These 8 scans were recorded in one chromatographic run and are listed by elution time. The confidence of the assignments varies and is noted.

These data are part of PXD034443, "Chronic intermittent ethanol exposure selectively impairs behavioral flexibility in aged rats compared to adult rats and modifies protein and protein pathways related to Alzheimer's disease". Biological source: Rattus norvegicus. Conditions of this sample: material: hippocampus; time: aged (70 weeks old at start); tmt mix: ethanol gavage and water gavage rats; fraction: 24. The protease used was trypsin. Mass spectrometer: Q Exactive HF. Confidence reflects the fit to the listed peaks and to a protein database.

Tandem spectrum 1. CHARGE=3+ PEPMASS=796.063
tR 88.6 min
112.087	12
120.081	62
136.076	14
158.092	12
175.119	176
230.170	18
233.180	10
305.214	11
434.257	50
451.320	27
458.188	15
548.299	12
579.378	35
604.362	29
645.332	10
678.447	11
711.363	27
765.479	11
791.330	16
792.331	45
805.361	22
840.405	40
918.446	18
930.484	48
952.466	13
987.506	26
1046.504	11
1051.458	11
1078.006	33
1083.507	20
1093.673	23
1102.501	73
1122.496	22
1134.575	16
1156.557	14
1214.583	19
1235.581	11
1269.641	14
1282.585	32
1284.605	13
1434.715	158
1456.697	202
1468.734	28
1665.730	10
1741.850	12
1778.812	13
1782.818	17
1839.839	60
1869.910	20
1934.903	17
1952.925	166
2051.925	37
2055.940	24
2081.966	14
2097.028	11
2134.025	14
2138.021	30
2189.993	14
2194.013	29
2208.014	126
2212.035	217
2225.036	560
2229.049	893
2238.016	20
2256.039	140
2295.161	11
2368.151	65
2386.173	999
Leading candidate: (+304.21)-EIGPNDGFLAQLC(+57.02)QLNDR, carrying a sodium ion in place of a proton (+21.982 Da) at an undetermined site (confidence 90%)
Observed mass: 2385.167 Da
Interpreted peaks:
2386.17 → prec+
175.12 → y1+
1952.93 → y17+
1434.72 → y12+
120.08 → imm. F
1839.84 → y16+
434.26 → b1+
604.36 → b3+
1468.73 → b11+
805.36 → y6+
1869.91 → b14+
918.45 → y7+
1782.82 → y15+
1934.90 → y17-H2O+
1156.56 → b8+
1269.64 → b9+
952.47 → b6+
1741.85 → b13+
112.09 → imm. R-NH3
158.09 → y1-NH3+
2097.03 → b16+
305.21 → cleaved tag
1046.50 → y8+
645.33 → y5+

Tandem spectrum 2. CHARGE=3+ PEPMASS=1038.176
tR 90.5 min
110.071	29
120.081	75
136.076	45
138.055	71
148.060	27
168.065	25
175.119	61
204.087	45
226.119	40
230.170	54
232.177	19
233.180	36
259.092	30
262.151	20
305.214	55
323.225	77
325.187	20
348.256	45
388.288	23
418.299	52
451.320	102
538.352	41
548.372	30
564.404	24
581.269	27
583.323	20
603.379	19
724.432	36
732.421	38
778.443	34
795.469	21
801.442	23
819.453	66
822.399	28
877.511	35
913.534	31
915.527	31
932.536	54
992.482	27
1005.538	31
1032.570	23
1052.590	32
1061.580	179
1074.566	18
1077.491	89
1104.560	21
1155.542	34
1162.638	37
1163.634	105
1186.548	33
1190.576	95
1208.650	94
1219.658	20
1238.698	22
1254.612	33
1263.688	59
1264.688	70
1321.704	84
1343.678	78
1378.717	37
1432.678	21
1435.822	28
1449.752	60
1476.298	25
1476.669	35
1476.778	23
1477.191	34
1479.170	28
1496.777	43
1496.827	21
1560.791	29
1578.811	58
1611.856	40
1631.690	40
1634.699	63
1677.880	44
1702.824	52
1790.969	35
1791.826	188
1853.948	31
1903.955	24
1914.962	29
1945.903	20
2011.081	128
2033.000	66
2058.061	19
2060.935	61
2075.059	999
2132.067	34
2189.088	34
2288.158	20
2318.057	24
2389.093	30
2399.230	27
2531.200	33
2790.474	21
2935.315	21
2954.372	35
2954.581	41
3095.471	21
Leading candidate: (+304.21)-NYPVVSIEDPFDQDDWAAWSK(+304.21), carrying a sodium ion in place of a proton (+21.982 Da) at an undetermined site (confidence 90%)
Source protein: Gamma-enolase (Eno2, P07323); Observed mass: 3111.506 Da
Interpreted peaks:
1791.83 → y12+
451.32 → y1+
1321.70 → b9+
120.08 → imm. F
2060.94 → b15+
305.21 → cleaved tag
1702.82 → b12+
136.08 → imm. Y
538.35 → y2+
724.43 → y3+
877.51 → b5+
778.44 → b4+
2531.20 → y19+
1052.59 → y6+
2389.09 → b18+
2318.06 → b17+
795.47 → y4+
1945.90 → b14+

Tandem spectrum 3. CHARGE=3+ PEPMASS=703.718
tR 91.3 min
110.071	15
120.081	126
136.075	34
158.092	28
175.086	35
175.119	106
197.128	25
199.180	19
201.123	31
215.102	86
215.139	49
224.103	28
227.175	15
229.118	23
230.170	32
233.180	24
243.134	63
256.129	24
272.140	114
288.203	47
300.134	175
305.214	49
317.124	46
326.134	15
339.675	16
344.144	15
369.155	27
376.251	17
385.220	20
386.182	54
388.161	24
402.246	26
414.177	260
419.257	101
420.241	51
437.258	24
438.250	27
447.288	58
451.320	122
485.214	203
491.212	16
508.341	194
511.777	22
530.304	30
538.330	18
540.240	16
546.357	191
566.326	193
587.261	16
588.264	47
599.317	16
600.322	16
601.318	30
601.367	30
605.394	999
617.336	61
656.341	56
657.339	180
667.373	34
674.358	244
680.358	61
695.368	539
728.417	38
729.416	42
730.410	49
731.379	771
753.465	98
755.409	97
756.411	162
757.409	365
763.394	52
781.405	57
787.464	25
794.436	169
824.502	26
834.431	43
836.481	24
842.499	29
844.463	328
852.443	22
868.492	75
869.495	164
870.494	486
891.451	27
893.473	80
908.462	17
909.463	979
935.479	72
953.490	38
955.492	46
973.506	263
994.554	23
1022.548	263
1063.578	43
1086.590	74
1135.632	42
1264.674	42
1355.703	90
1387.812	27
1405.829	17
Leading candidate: (+304.21)-NFEVDLLEIGGSQNLR selected as M+1 (confidence 99%)
Modifications: a TMTpro tag on the N-terminus; Matched intensity: 50%; Source protein: ADP-ribosylation factor like GTPase 10 (Arl10, A0A8I6AS90); Observed mass: 2108.132 Da (M+1 peak)
Interpreted peaks:
909.46 → b5+
731.38 → y7+
695.37 → b3+
844.46 → y8+
973.51 → y9+
1022.55 → b6+
674.36 → y6+
566.33 → b2+
657.34 → y6-H2O+ 13C
794.44 → b4+
120.08 → imm. F
175.12 → y1+
419.26 → b1+
215.10 → internal VD
1086.59 → y10+
243.13 → internal LE
617.34 → y5+
656.34 → y6-H2O+
763.39 → y14-NH3++
215.14 → internal LE-CO
305.21 → cleaved tag
288.20 → y2+
955.49 → y9-H2O+
1135.63 → b7+
1264.67 → b8+
667.37 → a3+
201.12 → internal EV-CO
530.30 → y4+
158.09 → y1-NH3+
891.45 → b5-H2O+
402.25 → y3+
229.12 → internal EV
994.55 → a6+
385.22 → y3-NH3+
199.18 → internal LL-CO
538.33 → a2+
491.21 → internal FEVD
227.18 → internal LL
344.14 → internal EVD
326.13 → internal EVD-H2O

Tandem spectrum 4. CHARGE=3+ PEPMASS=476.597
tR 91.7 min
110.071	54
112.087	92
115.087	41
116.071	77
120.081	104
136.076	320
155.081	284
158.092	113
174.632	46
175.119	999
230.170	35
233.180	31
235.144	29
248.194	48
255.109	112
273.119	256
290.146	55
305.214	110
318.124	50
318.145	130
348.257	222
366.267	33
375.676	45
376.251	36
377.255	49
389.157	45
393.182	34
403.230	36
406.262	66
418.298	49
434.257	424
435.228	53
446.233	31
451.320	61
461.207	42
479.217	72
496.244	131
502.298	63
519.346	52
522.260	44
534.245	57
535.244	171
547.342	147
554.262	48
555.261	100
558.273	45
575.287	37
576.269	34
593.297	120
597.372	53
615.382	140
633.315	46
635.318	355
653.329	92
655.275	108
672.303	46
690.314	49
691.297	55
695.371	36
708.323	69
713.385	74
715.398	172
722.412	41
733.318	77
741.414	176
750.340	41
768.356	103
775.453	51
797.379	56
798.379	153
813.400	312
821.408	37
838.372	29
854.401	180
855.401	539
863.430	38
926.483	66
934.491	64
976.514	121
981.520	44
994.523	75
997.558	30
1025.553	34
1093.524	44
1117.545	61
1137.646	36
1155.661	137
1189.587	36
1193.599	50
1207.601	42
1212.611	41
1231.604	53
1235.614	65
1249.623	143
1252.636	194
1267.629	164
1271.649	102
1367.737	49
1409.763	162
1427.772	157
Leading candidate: (+304.21)-EIIDLVLDR, carrying a calcium ion in place of two protons (+37.947 Da) at an undetermined site (confidence 90%)
Observed mass: 1426.769 Da
Interpreted peaks:
175.12 → y1+
434.26 → b1+
813.40 → b4+
273.12 → y2-NH3+
1427.77 → prec+
547.34 → b2+
615.38 → y5+
976.51 → y8-H2O+
158.09 → y1-NH3+
305.21 → cleaved tag
768.36 → y6+
112.09 → imm. R-NH3
994.52 → y8+
479.22 → internal ID(+37.95)LV
406.26 → a1+
926.48 → b5+
502.30 → y4+
290.15 → y2+
597.37 → y5-H2O+
519.35 → a2+
375.68 → y6-H2O++
750.34 → y6-H2O+
863.43 → y7-H2O+
403.23 → y3+
1025.55 → b6+
997.56 → a6+

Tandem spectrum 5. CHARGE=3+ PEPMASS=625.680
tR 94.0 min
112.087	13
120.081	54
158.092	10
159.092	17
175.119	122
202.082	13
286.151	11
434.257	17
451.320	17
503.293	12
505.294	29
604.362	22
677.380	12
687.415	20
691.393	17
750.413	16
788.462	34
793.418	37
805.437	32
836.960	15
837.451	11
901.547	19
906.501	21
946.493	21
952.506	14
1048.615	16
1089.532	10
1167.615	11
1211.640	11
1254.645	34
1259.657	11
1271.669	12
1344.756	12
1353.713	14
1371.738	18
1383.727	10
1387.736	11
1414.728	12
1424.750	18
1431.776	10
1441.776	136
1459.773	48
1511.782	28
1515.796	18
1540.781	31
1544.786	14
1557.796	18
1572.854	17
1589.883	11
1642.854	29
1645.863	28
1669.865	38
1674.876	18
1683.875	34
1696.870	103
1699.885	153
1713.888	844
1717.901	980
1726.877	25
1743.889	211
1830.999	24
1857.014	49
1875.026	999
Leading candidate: none found
Observed mass: 1874.018 Da

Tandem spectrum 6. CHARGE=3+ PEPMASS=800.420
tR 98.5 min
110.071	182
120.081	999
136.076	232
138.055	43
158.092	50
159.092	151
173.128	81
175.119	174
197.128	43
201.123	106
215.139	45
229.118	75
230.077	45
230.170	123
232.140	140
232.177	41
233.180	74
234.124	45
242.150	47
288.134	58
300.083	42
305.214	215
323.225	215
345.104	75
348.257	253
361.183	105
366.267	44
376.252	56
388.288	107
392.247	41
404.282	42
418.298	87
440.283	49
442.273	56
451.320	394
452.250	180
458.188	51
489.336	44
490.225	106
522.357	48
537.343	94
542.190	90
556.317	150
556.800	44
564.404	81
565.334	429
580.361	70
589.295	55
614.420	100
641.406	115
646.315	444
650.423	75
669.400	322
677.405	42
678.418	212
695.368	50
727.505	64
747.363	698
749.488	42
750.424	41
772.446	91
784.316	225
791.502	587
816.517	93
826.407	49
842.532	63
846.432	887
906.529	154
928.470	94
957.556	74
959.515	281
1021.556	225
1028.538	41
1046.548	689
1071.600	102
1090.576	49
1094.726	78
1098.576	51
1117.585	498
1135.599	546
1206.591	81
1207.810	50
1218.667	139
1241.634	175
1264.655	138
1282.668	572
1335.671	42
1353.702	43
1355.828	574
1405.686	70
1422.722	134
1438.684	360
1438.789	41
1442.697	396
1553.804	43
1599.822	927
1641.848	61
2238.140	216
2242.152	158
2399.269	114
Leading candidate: (+304.21)-M(+15.99)ILLDDNFASIVTGVEEGR (confidence 99%)
Modifications: a TMTpro tag on the N-terminus and oxidation on M1; Matched intensity: 56%; Observed mass: 2398.238 Da
Interpreted peaks:
120.08 → imm. F
846.43 → y8+
747.36 → y7+
1046.55 → y10+
791.50 → b4+
1282.67 → b8+
1135.60 → b7+
1117.59 → y11+
646.32 → y6+
565.33 → b2+
959.52 → y9+
1021.56 → b6+
305.21 → cleaved tag
678.42 → b3+
452.25 → b1+
175.12 → y1+
906.53 → b5+
232.14 → y2+
1218.67 → b8-CH4SO+
1264.66 → y12+
1422.72 → b10-H2O+
201.12 → internal SI
490.23 → y4+
361.18 → y3+
1071.60 → b7-CH4SO+
614.42 → b3-CH4SO+
537.34 → a2+
173.13 → internal SI-CO
345.10 → internal DDN
650.42 → a3+
229.12 → internal LD
957.56 → b6-CH4SO+
727.51 → b4-CH4SO+
842.53 → b5-CH4SO+
589.30 → y5+
458.19 → internal LDDN
158.09 → y1-NH3+
230.08 → internal DN
1353.70 → b9+
1028.54 → y10-H2O+

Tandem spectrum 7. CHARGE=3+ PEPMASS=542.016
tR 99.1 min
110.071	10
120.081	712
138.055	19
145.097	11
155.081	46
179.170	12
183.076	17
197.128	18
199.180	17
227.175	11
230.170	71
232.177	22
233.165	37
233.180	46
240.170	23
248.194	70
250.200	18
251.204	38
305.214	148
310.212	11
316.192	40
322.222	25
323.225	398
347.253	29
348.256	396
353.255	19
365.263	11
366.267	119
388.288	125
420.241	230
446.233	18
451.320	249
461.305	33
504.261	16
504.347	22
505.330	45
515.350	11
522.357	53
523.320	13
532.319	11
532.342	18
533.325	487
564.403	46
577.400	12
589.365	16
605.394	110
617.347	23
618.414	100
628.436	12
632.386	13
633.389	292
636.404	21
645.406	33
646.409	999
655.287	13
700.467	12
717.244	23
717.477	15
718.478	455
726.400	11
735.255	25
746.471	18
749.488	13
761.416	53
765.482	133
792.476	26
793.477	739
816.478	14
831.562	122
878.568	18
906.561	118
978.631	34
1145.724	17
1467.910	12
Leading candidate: (+304.21)-DLLFILT(-18.01)AK(+304.21) (confidence 90%)
Modifications: a TMTpro tag on the N-terminus, dehydration on T7 and a TMTpro tag on K9; Matched intensity: 67%; Source protein: DNA damage-binding protein 1 (Ddb1, Q9ESW0); Observed mass: 1623.026 Da
Interpreted peaks:
646.41 → b3+
793.48 → b4+
120.08 → imm. F
533.33 → b2+
718.48 → y4+
451.32 → y1+
420.24 → b1+
305.21 → cleaved tag
765.48 → a4+
831.56 → y5+
906.56 → b5+
605.39 → y3+
618.41 → a3+
522.36 → y2+
155.08 → internal T(-18.01)A
505.33 → a2+
978.63 → y6+
504.35 → y2-H2O+
197.13 → internal LT(-18.01)
878.57 → a5+
199.18 → internal LL-CO
700.47 → y4-H2O+
227.18 → internal LL
310.21 → internal ILT(-18.01)

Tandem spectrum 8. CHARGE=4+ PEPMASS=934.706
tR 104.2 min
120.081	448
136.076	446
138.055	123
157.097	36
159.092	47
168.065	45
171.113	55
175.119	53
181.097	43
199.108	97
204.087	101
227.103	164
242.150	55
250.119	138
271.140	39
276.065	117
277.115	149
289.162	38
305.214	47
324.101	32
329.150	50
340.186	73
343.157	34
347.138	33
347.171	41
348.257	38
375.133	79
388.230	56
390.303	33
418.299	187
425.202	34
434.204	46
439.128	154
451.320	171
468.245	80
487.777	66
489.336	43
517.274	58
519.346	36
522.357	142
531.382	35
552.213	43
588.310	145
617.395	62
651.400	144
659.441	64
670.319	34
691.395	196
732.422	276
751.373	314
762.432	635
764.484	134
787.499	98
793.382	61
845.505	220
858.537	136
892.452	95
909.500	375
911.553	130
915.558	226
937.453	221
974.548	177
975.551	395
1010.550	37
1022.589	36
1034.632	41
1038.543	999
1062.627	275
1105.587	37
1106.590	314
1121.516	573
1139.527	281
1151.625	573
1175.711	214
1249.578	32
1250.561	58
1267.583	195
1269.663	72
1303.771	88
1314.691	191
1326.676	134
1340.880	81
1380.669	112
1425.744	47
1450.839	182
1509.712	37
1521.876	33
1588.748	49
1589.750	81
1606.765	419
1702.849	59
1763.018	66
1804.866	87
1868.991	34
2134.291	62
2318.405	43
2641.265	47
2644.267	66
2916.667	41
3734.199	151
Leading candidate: (+304.21)-LTGDAFELYC(+57.02)DVVGSPTPEIQW(+15.99)WYAEVNR (confidence 75%)
Observed mass: 3734.795 Da
Interpreted peaks:
1038.54 → b7+
762.43 → b5+
1121.52 → y8-H2O+
1151.63 → b8+
120.08 → imm. F
136.08 → imm. Y
1606.77 → y12+
909.50 → b6+
751.37 → y6+
1139.53 → y8+
937.45 → y7+
691.40 → b4+
1267.58 → y9+
1314.69 → b9+
418.30 → b1+
227.10 → internal PE
439.13 → internal YC(+57.02)D
588.31 → y5+
276.07 → internal C(+57.02)D
1380.67 → y10+
199.11 → internal PT
1804.87 → y14+
1589.75 → b11+
468.25 → internal PEIQ
375.13 → internal C(+57.02)DV
340.19 → internal PEI
517.27 → y4+
1250.56 → y9-NH3+
388.23 → y3+
242.15 → internal IQ
171.11 → internal PT-CO
175.12 → y1+
1588.75 → y12-H2O+
305.21 → cleaved tag
159.09 → imm. W
552.21 → internal LYC(+57.02)D
181.10 → internal PT-H2O
289.16 → y2+
1010.55 → a7+
1509.71 → y11+
519.35 → b2+
157.10 → internal VG
425.20 → internal PTPE
670.32 → internal PEIQW(+15.99)
390.30 → a1+
324.10 → internal YC(+57.02)
1249.58 → y9-H2O+